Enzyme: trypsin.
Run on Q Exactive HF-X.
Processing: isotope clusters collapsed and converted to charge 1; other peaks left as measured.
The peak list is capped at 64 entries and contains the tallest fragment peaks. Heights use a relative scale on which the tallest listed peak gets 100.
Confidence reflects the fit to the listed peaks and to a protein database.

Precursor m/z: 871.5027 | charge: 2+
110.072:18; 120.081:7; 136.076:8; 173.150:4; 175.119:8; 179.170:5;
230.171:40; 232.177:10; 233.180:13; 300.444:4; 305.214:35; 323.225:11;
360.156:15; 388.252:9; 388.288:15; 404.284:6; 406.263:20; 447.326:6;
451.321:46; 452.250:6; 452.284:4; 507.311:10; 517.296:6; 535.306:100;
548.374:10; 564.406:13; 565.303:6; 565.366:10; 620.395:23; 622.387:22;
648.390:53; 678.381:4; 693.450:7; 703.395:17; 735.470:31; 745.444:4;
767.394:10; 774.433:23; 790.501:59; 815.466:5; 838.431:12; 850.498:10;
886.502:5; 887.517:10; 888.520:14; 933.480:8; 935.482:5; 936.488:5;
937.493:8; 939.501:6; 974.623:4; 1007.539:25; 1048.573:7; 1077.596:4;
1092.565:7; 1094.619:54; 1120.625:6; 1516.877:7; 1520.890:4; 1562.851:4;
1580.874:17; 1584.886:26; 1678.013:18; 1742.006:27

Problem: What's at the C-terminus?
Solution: Residue: lysine (K).

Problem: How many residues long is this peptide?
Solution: A total of 10 residues.

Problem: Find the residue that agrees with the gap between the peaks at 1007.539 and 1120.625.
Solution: The residue matching the gap of 113.086 is leucine or isoleucine (L/I), residue mass 113.084.

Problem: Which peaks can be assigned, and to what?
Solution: y1 451.321, y2 565.366, y3 622.387, y4 735.470, y5 850.498, y7 1094.619, b1 406.263, b2 535.306, b3 648.390, b4 745.444, b6 1007.539, b7 1120.625, y7-17 1077.596, b2-18 517.296, a2 507.311, a3 620.395, precursor 1742.006, int PFD 360.156, imm. F 120.081, cleaved tag 305.214

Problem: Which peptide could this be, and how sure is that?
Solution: [+304.2071]-TEIPFDLGNK[+304.2071] [very strong]

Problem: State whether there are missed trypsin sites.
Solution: The peptide contains none.

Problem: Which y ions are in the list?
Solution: y1, y2, y3, y4, y5 and y7.